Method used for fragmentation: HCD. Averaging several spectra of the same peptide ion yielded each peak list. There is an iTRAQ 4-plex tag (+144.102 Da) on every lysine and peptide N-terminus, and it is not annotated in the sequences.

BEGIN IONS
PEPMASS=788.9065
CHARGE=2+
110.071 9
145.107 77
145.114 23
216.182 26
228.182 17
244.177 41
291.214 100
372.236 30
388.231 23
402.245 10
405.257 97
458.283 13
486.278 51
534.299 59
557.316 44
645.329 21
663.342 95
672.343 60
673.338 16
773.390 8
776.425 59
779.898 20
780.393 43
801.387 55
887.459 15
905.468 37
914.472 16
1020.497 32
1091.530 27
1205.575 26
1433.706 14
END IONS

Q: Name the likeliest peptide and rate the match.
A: VQNADEIEENK
Posterior probability: 99%

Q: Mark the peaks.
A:
145.11 intact tag
216.18 a1
244.18 b1
291.21 y1
372.24 b2
388.23 y2-NH3
405.26 y2
458.28 a3
486.28 b3
534.30 y3
557.32 b4
645.33 y4-H2O
663.34 y4
672.34 b5
673.34 b5 M+1
773.39 a6
776.43 y5
779.90 p-H2O(2+)
780.39 p-NH3(2+)
801.39 b6
887.46 y6-H2O
905.47 y6
914.47 b7
1020.50 y7
1091.53 y8
1205.58 y9

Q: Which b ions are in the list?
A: b1, b2, b3, b4, b5, b6 and b7.

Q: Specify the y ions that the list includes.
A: y1, y2, y3, y4, y5, y6, y7, y8 and y9.

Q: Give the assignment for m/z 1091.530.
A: m/z 1091.530 corresponds to y8, i.e. the last 8 residues (ADEIEENK), charge 1+.